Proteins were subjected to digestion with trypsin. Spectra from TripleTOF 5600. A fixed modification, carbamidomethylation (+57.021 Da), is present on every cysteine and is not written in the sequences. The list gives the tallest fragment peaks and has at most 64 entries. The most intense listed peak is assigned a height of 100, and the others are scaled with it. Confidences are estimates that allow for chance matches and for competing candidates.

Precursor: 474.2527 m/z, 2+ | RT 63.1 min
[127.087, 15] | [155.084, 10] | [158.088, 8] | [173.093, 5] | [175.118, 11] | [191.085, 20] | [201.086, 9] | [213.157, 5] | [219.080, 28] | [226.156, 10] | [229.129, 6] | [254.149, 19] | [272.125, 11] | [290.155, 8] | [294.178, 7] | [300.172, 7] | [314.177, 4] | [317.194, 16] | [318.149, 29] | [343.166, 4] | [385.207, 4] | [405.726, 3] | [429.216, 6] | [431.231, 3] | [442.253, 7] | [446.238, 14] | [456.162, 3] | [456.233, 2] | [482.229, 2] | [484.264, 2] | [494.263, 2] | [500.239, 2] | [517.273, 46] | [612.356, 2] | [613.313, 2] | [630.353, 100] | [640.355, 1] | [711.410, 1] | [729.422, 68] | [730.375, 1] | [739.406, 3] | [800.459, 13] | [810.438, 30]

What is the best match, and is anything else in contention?
M[Oxidation]AVLAEAAR
Confidence: very strong, 99%

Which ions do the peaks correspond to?
ion	m/z
y1	175.118
y3	317.194
y4	446.238
y5	517.273
y6	630.353
y7	729.422
y8	800.459
b2	219.080
b3	318.149
b4	431.231
y2-NH3	229.129
y3-NH3	300.172
y4-NH3	429.216
y5-NH3	500.239
y6-H2O	612.356
y7-H2O	711.410
b3-CH4SO	254.149
b5-H2O	484.264
b6-H2O	613.313
a2	191.085
a3	290.155
precursor-CH4SO++	442.253
internal-AE-CO	173.093
internal-AE	201.086
internal-VL	213.157
internal-AEA	272.125
internal-LAEA	385.207

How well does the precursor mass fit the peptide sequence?
theoretical_mz=474.2526; error=+0.3 ppm.